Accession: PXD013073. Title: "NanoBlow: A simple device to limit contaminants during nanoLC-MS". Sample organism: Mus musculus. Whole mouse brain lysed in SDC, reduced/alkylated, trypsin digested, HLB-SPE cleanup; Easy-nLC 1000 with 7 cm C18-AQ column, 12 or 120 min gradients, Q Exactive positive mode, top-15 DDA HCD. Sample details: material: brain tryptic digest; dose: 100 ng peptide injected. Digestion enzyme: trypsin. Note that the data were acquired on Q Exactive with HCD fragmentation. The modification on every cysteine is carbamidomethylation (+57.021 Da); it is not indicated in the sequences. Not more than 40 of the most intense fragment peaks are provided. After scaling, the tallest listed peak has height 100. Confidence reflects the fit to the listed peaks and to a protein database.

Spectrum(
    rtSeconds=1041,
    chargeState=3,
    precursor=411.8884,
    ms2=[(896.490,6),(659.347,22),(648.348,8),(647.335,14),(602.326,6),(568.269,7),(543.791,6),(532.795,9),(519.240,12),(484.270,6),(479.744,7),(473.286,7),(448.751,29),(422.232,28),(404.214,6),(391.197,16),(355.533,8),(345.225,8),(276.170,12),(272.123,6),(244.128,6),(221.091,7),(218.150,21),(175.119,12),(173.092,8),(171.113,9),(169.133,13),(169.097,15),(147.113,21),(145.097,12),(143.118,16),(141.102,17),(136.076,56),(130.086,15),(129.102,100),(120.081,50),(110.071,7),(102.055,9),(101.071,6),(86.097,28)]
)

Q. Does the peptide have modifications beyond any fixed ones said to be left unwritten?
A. No, there is none to report.

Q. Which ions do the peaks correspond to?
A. 147.11 = y1, 218.15 = y2, 404.21 = y4, 519.24 = y5, 647.34 = y6, 422.23 = y8++, 479.74 = y9++, 543.79 = y10++, 276.17 = b2, 391.20 = b3, 129.10 = y1-H2O, 130.09 = y1-NH3, 102.06 = immonium E, 120.08 = immonium F

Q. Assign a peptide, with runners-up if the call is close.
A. FKDPVKDGEAK (confidence 99%)

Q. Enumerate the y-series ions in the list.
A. y1, y2, y4, y5, y6, y8, y9 and y10.

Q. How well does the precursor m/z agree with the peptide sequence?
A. The theoretical value, m/z 411.8873, yields a relative error of +2.6 ppm.